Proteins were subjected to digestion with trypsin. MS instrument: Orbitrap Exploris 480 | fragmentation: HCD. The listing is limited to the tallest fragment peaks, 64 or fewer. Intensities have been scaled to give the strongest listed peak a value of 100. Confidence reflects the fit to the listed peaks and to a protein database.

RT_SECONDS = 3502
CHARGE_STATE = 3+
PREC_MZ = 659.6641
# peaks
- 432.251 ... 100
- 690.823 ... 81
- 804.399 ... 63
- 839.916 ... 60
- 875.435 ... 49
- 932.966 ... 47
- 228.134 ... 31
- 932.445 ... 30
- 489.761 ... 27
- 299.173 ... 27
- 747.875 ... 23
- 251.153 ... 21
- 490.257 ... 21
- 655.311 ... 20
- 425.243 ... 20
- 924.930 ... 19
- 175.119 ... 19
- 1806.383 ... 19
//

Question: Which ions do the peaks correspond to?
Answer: 175.119 is y1 +R; 425.243 is y7++; 489.761 is y8++ +E; 655.311 is y11++ +TDD; 690.823 is y12++ +A; 804.399 is y14++ +NI; 839.916 is y15++ +A; 875.435 is y16++ +A; 932.445 is y17++ +N; 228.134 is b2 +IN; 299.173 is b3 +A

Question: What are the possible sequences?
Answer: INAANIATDDERDKFAGR
Conf.: near certain